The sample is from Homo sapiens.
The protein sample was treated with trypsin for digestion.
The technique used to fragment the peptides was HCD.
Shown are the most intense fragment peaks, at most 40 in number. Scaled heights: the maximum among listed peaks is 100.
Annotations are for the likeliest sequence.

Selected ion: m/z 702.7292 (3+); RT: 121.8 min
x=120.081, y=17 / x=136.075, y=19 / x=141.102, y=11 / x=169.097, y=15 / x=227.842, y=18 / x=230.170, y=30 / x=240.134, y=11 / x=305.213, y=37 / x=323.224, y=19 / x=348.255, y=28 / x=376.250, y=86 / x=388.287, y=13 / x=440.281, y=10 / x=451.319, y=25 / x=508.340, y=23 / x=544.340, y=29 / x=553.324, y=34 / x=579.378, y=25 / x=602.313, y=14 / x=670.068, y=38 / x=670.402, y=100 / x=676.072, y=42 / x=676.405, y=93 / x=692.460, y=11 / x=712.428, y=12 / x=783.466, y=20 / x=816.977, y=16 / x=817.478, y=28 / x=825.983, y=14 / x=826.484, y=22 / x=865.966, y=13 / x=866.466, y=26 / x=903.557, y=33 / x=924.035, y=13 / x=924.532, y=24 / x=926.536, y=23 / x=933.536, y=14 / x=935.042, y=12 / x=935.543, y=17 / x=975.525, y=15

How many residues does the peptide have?
Length: 15 residues.

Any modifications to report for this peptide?
Yes. Modification entry: a TMTpro tag on the N-terminus, phosphorylation on S9 and a TMTpro tag on K15.

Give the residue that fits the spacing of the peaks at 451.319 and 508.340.
gap=57.021; residue=glycine (G); residue mass=57.021

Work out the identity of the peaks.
[(240.134, "int. APA"), (305.213, "intact tag"), (348.255, "a1+"), (376.250, "b1+"), (451.319, "y1+"), (508.340, "y2+"), (544.340, "b3+"), (553.324, "b9-H3PO4++"), (579.378, "y3+"), (602.313, "b9++"), (670.068, "precursor-H3PO4+++"), (692.460, "y4+"), (712.428, "b5+"), (783.466, "b6+"), (816.977, "y14-H3PO4++"), (817.478, "y14-H3PO4++ isotope"), (865.966, "y14++"), (866.466, "y14++ isotope"), (903.557, "y6+")]

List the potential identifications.
[+304.2071]-APAPAAPRS[+79.9663]PNLAGK[+304.2071], probability 0.99

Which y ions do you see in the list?
y1, y2, y3, y4, y6 and y14.

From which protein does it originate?
Microtubule cross-linking factor 1 (MTCL1, Q9Y4B5), residues 69 to 83.

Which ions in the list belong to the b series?
b1, b3, b5, b6 and b9.

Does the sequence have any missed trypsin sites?
Cleavage did not occur after R8; the total is 1.